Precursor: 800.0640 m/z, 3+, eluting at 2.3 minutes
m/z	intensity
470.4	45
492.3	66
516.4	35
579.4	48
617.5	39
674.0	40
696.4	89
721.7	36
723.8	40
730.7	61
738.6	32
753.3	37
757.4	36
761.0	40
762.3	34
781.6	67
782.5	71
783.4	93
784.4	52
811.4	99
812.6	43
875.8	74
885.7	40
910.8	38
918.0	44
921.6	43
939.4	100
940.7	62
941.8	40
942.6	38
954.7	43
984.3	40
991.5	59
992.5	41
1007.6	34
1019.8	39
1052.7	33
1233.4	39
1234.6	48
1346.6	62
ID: SGE[Methyl]DIFGDGVLEILQDGFGFLR
Reliability: 30%
Also possible: SGED[Methyl]IFGDGVLEILQDGFGFLR, 5%
Peak identities for the leading candidate:
470.4	45	?
492.3	66	y4
516.4	35	b5
579.4	48	?
617.5	39	b12^2
674.0	40	b13^2
696.4	89	y6
721.7	36	?
723.8	40	?
730.7	61	b14^2
738.6	32	?
753.3	37	?
757.4	36	?
761.0	40	?
762.3	34	?
781.6	67	?
782.5	71	y14^2
783.4	93	?
784.4	52	?
811.4	99	y7
812.6	43	y7+i
875.8	74	?
885.7	40	?
910.8	38	?
918.0	44	?
921.6	43	?
939.4	100	y8
940.7	62	?
941.8	40	?
942.6	38	?
954.7	43	?
984.3	40	?
991.5	59	b10
992.5	41	b10+i
1007.6	34	?
1019.8	39	?
1052.7	33	y9
1233.4	39	?
1234.6	48	?
1346.6	62	b13

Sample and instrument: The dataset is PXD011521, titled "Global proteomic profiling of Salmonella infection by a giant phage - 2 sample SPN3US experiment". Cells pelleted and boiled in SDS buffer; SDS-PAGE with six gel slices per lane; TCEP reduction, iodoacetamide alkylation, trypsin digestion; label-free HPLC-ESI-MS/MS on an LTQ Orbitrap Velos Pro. For digestion, trypsin was used. Note that the instrument was LTQ Orbitrap Velos. Low-resolution MS/MS; allow 0.5 m/z on fragment masses.